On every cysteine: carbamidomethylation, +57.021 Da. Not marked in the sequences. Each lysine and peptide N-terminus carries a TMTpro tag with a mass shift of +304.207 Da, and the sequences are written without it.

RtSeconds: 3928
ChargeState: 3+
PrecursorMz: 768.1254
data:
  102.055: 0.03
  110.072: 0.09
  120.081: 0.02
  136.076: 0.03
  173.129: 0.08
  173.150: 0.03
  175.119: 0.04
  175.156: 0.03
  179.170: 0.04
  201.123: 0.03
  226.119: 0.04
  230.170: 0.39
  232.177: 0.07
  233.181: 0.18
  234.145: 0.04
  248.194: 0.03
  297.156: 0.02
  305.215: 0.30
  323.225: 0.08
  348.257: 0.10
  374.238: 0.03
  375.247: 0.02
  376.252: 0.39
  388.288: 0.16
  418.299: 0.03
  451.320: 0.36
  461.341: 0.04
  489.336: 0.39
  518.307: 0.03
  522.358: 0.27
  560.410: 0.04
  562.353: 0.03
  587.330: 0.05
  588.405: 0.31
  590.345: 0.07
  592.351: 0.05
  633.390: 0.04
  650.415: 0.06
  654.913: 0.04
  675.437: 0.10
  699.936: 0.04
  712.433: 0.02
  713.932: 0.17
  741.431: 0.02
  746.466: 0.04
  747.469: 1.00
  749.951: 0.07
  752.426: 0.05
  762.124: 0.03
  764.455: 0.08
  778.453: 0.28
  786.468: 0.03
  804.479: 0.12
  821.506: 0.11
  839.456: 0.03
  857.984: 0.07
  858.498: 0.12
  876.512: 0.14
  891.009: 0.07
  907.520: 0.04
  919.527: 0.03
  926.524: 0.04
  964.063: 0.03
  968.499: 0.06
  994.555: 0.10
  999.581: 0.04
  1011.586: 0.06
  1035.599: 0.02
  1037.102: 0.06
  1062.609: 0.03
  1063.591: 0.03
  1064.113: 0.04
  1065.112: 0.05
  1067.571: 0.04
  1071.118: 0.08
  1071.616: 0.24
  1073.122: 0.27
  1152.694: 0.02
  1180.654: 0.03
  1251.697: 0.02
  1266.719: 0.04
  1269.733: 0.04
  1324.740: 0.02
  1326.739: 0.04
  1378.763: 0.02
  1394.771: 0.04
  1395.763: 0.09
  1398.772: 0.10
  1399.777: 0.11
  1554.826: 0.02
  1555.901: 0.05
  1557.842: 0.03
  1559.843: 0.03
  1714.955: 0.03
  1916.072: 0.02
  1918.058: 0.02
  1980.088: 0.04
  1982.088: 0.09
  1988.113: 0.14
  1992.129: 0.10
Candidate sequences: {"ALVSEW[Trp->Kynurenin]KEPQAK": "good"}
Molecular formula: C86[13C]21H175N19[15N]6O29; Share of listed intensity explained: 56%; Bonds covered: 11 of 11; Taxon: Homo sapiens; Observed mass: 2301.354 Da; Residues whose order the peaks leave open: none
Fragment matches: 102.055: immonium E; 226.119: internal-PQ; 297.156: internal-PQA; 305.215: tag ion; 348.257: a1; 374.238: y4(2+); 376.252: b1; 451.320: y1; 461.341: a2; 489.336: b2; 522.358: y2; 560.410: a3; 562.353: internal-KE; 588.405: b3; 633.390: y3-NH3; 650.415: y3; 654.913: y6(2+); 675.437: b4; 713.932: b7(2+); 741.431: y7-NH3(2+); 747.469: y4; 749.951: y7(2+); 752.426: internal-EW[Trp->Kynurenin]K; 762.124: prec-H2O(3+); 778.453: b8(2+); 786.468: b5-H2O; 804.479: b5; 839.456: internal-SEW[Trp->Kynurenin]K; 857.984: y9(2+); 858.498: y5-H2O; 876.512: y5; 891.009: b10(2+); 907.520: y10(2+); 926.524: b11(2+); 964.063: y11(2+); 994.555: b6; 1555.901: b8; 1714.955: y9

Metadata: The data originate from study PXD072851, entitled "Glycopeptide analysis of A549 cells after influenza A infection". Sample details: organism: Homo sapiens; influenza A virus; strain: A549; material: cells; fraction: F13. Proteins were digested with trypsin. Fragmentation type: HCD.